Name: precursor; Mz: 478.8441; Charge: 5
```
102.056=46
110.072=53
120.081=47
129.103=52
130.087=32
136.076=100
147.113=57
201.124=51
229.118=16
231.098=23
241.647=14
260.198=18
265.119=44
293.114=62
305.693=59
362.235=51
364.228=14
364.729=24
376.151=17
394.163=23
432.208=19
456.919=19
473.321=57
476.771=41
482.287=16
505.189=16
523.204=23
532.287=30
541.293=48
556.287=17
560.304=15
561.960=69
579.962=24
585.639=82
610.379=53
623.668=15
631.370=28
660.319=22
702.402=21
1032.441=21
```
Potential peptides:
1) YETELAMRQ[Deamidated]SVENDIHGLRK, tentative
2) YETELAMRQSVENDIHGLRK with an M+1 precursor, tentative
The extra dalton could be deamidation or an isotope peak.
Protein's organism: Homo sapiens
Labelled peaks under the best match: [(102.056, "immonium E"), (110.072, "immonium H"), (129.103, "y1-H2O"), (130.087, "y1-NH3"), (136.076, "immonium Y"), (147.113, "y1"), (201.124, "int. VE-CO"), (229.118, "int. VE"), (231.098, "int. ET"), (265.119, "a2"), (293.114, "b2"), (305.693, "y5++"), (362.235, "y6++"), (376.151, "b3-H2O"), (394.163, "b3"), (473.321, "y4"), (476.771, "y8++"), (505.189, "b4-H2O"), (523.204, "b4"), (532.287, "y9-H2O++"), (541.293, "y9++"), (561.960, "y14+++"), (585.639, "y15+++"), (610.379, "y5")]

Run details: Sample: Homo sapiens. Recorded for this sample: material: colorectal tissue, microdissected cells (FFPE); clinical group: cancer. Protease: trypsin. Peptide fragmentation: HCD.